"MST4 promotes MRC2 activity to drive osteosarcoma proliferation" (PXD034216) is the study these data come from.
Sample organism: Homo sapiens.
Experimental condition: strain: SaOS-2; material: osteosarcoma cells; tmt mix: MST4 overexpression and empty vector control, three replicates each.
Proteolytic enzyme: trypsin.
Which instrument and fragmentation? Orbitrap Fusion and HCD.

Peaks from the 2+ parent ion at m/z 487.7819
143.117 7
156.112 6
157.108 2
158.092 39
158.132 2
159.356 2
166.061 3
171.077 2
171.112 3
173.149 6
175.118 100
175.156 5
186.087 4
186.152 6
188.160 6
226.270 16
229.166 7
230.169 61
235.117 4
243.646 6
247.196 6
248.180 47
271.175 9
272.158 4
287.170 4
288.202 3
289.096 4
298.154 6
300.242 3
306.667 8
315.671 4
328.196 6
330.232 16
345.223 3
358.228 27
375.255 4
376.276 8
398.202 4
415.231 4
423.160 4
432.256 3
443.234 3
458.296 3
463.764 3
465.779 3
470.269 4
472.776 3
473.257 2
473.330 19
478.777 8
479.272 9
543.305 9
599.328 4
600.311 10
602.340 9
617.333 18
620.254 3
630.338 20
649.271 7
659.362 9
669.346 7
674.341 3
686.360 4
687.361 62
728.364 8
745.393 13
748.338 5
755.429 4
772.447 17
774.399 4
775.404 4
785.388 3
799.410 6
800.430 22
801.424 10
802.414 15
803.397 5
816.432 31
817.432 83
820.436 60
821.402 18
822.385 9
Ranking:
1. (+229.16)-QQGSGLR | fairly high, 95%
Modifications: a TMT 6/10/11-plex tag on the N-terminus; Elemental formula: C37[13C]4H72N13[15N]O13; Precursor mass error: -1.6 ppm; Cleavages seen: 5 of 6; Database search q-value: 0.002; Protein match: Protein phosphatase 1F (PPM1F, P49593); Stretches of unproven order: Q2-G3
Interpreted peaks: 157.11: y1-H2O, 158.09: y1-NH3, 175.12: y1, 230.17: whole tag, 271.18: y2-NH3, 288.20: y2, 328.20: y3-NH3, 330.23: a1, 345.22: y3, 358.23: b1, 415.23: y4-NH3, 432.26: y4, 458.30: a2, 478.78: parent-H2O 2+, 479.27: parent-NH3 2+, 543.31: b3, 599.33: y6-H2O, 600.31: y6-NH3, 602.34: a4, 617.33: y6, 630.34: b4, 659.36: a5, 669.35: b5-H2O, 687.36: b5